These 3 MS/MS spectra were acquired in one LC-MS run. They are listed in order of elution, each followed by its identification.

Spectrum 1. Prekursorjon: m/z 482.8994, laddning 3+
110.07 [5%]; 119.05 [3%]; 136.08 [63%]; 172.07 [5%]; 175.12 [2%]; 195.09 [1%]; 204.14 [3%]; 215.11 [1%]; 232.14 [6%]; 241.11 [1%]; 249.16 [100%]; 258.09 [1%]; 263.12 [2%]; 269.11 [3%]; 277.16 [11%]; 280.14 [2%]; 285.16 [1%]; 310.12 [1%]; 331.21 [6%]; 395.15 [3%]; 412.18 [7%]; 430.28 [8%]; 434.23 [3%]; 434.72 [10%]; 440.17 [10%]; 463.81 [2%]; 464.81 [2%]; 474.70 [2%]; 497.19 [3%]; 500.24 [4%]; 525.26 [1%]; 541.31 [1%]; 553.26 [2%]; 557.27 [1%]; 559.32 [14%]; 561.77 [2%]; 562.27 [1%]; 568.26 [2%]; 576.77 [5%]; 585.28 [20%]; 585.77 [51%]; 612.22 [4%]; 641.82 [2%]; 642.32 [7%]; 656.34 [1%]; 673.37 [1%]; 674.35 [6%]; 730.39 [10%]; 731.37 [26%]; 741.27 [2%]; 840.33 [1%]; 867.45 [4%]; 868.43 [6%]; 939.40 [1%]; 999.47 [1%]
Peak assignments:
175.12 y1 +R
232.14 y2 +G
331.21 y3 +V
430.28 y4 +V
559.32 y5 +E
674.35 y6 +N[+0.9840]
731.37 y7 +G
868.43 y8 +H
434.72 y8++
999.47 y9 +M
500.24 y9++
557.27 y10++ +N
585.77 y11++ +G
642.32 y12++ +I
277.16 b2 +YI
215.11 y2-NH3
541.31 y5-H2O
656.34 y6-H2O
576.77 y11-H2O++
249.16 a2
172.07 int(GN)
195.09 int(HG)
241.11 int(MH-CO)
269.11 int(MH)
285.16 int(IGN)
310.12 int(HGN[+0.9840])
440.17 int(GNMH)
110.07 imm H
136.08 imm Y
Candidates:
1. YIGNMHGN[+0.9840]EVVGR	0.99
Elemental formula: C61H95N19O20S; Cleavages seen: 12 of 12; Neutral mass: 1445.676 Da

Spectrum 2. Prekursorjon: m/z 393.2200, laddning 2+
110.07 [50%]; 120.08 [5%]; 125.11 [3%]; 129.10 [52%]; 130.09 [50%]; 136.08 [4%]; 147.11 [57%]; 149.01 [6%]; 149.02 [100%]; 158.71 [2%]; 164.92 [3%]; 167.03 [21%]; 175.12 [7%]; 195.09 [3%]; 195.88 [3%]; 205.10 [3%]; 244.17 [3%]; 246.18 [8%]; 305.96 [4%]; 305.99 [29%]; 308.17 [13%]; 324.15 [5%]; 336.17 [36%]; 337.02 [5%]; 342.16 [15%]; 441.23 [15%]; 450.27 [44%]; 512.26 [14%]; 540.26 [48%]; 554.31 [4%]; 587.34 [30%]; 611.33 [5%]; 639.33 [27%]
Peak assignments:
147.11 y1 +K
246.18 y2 +V
450.27 y4 +GF
587.34 y5 +H
336.17 b3 +[+42.0106]-GVH
540.26 b5 +GF
639.33 b6 +V
129.10 y1-H2O
130.09 y1-NH3
308.17 a3
512.26 a5
611.33 a6
195.09 int(HG)
205.10 int(GF)
342.16 int(HGF)
441.23 int(VHGF)
110.07 imm H
120.08 imm F
Candidates:
1. [+42.0106]-GVHGFVK	0.95
Elemental formula: C37H56N10O9; Cleavages seen: 4 of 6; Neutral mass: 784.425 Da

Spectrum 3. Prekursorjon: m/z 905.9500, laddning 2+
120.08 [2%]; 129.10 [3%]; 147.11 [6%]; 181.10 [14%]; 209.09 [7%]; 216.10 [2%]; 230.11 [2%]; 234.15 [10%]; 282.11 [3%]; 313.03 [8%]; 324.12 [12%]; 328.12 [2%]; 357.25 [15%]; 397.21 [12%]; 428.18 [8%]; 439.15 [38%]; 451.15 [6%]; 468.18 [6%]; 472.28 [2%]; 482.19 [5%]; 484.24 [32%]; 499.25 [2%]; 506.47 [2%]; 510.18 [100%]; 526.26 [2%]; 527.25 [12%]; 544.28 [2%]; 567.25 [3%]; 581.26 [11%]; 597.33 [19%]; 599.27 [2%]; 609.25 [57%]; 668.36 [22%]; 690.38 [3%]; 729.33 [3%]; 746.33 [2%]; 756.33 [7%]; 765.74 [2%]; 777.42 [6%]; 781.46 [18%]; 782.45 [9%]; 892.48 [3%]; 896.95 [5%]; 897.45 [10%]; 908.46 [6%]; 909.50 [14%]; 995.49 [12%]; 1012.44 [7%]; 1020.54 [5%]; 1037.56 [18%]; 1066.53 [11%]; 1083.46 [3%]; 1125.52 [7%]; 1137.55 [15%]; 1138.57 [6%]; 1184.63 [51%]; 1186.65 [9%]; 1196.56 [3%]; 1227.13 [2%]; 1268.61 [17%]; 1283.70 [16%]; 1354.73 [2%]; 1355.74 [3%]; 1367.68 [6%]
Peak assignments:
147.11 y1 +K
234.15 y2 +S
397.21 y3 +Y
484.24 y4 +S
597.33 y5 +L
668.36 y6 +A
909.50 y8 +QI
1037.56 y9 +Q
1184.63 y10 +F
1283.70 y11 +V
129.10 y1-H2O
892.48 y8-NH3
1020.54 y9-NH3
209.09 b2-H2O
324.12 b3-H2O
439.15 b4-H2O
510.18 b5-H2O
609.25 b6-H2O
756.33 b7-H2O
1012.44 b9-H2O
1125.52 b10-H2O
1196.56 b11-H2O
896.95 prec-H2O++
328.12 int(PDD)
120.08 imm F
897.45 prec-H2O++ isotope
Candidates:
1. [+42.0106]-SPDDAVFQQIALSYSK	0.99
Elemental formula: C81H123N19O28; Cleavages seen: 10 of 15; Neutral mass: 1809.885 Da

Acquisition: Sampled organism(s): Homo sapiens. Peptides were produced with trypsin as the protease. Acquired with HCD fragmentation.